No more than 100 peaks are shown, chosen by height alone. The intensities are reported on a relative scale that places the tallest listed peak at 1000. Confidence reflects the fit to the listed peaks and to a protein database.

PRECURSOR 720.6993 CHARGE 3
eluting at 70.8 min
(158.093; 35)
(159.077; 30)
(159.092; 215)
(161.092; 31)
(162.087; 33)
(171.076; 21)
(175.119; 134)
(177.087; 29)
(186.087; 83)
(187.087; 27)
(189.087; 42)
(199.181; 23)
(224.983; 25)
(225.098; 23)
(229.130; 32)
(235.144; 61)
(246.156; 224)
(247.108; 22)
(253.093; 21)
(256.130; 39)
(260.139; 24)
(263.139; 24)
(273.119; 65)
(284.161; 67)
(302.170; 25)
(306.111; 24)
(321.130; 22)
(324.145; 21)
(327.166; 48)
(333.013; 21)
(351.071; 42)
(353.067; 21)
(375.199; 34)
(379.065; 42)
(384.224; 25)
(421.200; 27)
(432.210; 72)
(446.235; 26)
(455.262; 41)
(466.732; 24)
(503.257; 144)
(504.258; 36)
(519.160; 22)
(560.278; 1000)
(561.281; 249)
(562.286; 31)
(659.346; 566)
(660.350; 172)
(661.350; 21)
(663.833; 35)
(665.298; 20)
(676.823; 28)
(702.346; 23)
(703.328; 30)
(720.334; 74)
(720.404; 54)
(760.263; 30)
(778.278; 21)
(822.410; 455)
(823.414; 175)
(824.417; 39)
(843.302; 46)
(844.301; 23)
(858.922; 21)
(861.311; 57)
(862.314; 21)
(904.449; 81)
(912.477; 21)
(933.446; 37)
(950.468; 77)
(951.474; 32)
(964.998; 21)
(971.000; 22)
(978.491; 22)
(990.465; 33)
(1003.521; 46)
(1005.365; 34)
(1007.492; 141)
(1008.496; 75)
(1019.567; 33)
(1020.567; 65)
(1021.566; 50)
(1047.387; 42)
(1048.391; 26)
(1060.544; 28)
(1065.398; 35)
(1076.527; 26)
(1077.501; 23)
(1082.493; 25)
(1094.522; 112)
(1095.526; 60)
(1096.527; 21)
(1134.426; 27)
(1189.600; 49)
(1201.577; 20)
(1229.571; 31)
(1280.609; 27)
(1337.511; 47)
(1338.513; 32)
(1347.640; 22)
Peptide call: unassigned
Precursor neutral mass: 2159.076 Da

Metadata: Cleavage enzyme: trypsin. MS/MS on Q Exactive HF, fragmentation by HCD.